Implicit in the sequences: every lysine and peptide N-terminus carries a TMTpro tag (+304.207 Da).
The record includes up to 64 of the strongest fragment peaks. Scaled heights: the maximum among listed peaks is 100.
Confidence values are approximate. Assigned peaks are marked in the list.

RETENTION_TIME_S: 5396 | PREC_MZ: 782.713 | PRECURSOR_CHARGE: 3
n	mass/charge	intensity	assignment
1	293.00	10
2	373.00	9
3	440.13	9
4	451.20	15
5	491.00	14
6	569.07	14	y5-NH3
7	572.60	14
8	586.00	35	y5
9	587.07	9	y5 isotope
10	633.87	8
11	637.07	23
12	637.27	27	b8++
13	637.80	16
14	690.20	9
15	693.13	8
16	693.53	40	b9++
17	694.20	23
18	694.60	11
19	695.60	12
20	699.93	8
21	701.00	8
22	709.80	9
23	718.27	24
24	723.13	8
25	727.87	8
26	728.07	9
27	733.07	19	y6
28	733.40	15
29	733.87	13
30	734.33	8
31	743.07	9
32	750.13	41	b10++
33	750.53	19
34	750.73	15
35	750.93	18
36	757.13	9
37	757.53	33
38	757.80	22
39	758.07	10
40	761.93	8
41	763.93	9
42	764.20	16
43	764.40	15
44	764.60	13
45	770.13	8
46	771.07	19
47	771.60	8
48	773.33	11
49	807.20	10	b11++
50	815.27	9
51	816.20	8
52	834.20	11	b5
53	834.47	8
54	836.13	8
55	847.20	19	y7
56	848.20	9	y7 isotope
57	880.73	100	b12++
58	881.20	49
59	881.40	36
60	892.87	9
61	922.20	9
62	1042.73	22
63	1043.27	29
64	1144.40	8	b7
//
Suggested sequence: DQQSAFYEILNM(+15.99)PNLNE
Probability correct: 0.90
PTMs: oxidation on M12
Calculated mass: 2345.1170 Da
Explained intensity: 32%
Source protein: Immunoglobulin G-binding protein A (spa, P38507)
Location: 103-119
Organism: Staphylococcus aureus

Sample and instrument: Material from Homo sapiens was analysed. Experimental condition: material: pluripotent stem cell chromatin; extract: anti-PCGF3+5 chromatin immunoprecipitation (RIME). Enzymatic digestion was performed using trypsin. Fragmentation: CID; instrument: Orbitrap Fusion Lumos. Fragment tolerance: 0.5 m/z.